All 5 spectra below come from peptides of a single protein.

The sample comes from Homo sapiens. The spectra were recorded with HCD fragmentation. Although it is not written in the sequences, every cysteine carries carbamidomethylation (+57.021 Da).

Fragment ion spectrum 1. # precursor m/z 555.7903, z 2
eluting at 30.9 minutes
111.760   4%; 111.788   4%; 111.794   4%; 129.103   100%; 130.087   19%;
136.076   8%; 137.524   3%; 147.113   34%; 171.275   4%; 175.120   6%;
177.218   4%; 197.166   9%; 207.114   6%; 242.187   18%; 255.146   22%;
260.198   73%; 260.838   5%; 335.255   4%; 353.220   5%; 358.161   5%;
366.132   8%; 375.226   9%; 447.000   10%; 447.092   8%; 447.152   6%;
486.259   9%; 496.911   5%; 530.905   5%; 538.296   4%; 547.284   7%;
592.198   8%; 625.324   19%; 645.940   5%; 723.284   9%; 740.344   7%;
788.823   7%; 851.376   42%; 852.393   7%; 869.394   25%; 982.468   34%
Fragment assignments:
  147.11 y1
  260.20 y2
  375.23 y3
  538.30 y4
  625.32 y5
  740.34 y6
  869.39 y7
  982.47 y8
  242.19 b2
  486.26 b4
  851.38 b7
  129.10 y1-H2O
  130.09 y1-NH3
  353.22 b3-H2O
  547.28 p-NH3++
  358.16 internal-LED
  366.13 internal-DSY
  136.08 Imm-Y
Proposed peptides: {"KLEDSYDLK": 0.99}

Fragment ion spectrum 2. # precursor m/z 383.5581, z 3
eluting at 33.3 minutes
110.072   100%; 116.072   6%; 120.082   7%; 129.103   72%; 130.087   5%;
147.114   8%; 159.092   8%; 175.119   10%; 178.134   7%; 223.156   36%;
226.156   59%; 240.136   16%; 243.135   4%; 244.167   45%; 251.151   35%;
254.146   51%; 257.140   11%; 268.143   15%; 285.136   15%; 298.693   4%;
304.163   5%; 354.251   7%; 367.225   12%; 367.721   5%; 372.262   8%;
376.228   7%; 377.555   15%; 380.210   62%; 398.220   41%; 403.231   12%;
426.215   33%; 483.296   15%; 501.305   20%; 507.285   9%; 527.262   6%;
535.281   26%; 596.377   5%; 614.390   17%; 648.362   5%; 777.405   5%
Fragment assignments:
  147.11 y1
  244.17 y2
  372.26 y3
  501.31 y4
  614.39 y5
  376.23 y6++
  251.15 b2
  398.22 b3
  535.28 b4
  268.14 b4++
  648.36 b5
  777.41 b6
  129.10 y1-H2O
  130.09 y1-NH3
  226.16 y2-H2O
  354.25 y3-H2O
  483.30 y4-H2O
  596.38 y5-H2O
  298.69 y5-H2O++
  367.23 y6-H2O++
  380.21 b3-H2O
  223.16 a2
  507.29 a4
  377.56 p-H2O+++
  243.14 internal-IE
  257.14 internal-FH-CO
  285.14 internal-FH
  527.26 internal-FHIE
  110.07 Imm-H
  120.08 Imm-F
Proposed peptides: {"HIFHIEKPK": 0.99}

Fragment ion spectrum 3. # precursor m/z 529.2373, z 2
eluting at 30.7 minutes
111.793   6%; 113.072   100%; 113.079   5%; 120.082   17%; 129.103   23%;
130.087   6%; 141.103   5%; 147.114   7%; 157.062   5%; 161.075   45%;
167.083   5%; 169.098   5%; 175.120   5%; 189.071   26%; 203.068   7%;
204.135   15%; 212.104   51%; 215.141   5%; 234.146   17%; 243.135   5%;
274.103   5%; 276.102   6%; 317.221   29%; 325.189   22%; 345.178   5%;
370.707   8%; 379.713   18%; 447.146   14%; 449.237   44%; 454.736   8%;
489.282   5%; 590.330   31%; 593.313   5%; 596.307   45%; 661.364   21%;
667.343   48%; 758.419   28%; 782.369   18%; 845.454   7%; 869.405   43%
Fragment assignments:
  147.11 y1
  234.15 y2
  449.24 y4
  596.31 y5
  667.34 y6
  782.37 y7
  869.41 y8
  189.07 b2
  276.10 b3
  129.10 y1-H2O
  130.09 y1-NH3
  345.18 y3-NH3
  161.08 a2
  203.07 internal-SD
  274.10 internal-SDA
  120.08 Imm-F
Proposed peptides: {"GMSDAFSQSK": 0.99}

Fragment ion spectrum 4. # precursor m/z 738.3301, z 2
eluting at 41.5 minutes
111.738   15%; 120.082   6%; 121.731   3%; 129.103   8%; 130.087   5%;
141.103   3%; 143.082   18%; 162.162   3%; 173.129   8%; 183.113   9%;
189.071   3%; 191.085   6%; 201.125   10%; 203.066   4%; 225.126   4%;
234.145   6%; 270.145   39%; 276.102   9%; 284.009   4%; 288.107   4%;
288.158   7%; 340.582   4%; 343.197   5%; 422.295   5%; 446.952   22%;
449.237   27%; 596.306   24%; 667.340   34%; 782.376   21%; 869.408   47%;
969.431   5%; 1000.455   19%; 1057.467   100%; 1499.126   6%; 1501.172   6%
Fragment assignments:
  234.15 y2
  449.24 y4
  596.31 y5
  667.34 y6
  782.38 y7
  869.41 y8
  1000.46 y9
  1057.47 y10
  201.13 b2
  288.16 b3
  129.10 y1-H2O
  130.09 y1-NH3
  183.11 b2-H2O
  270.15 b3-H2O
  173.13 a2
  189.07 internal-MG
  203.07 internal-SD
  276.10 internal-SMG
  120.08 Imm-F
Proposed peptides: {"LSSMGMSDAFSQSK": 0.99}

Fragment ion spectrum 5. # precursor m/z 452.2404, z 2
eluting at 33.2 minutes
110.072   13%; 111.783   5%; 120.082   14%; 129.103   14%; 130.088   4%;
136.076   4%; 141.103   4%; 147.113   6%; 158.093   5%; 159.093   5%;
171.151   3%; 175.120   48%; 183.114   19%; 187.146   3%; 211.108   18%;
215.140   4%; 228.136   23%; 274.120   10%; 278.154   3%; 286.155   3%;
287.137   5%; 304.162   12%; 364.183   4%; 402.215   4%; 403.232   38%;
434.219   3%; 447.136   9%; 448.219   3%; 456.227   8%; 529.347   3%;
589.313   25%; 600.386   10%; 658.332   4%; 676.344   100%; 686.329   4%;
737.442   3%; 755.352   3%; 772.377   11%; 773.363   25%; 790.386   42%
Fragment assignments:
  175.12 y1
  304.16 y2
  403.23 y3
  589.31 y4
  676.34 y5
  790.39 y6
  228.14 b2
  158.09 y1-NH3
  286.16 y2-H2O
  287.14 y2-NH3
  658.33 y5-H2O
  772.38 y6-H2O
  773.36 y6-NH3
  211.11 b2-NH3
  274.12 internal-SW
  159.09 Imm-W
Proposed peptides: {"INSWVER": 0.99}

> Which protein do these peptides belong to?
Serpin B10 (SERPINB10, P48595).

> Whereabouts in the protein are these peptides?
INSWVER (154-160), HIFHIEKPK (227-235), KLEDSYDLK (295-303), LSSMGMSDAFSQSK (306-319), GMSDAFSQSK (310-319).

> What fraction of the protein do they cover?
The coverage comes to 39 of 397 residues, or 10%.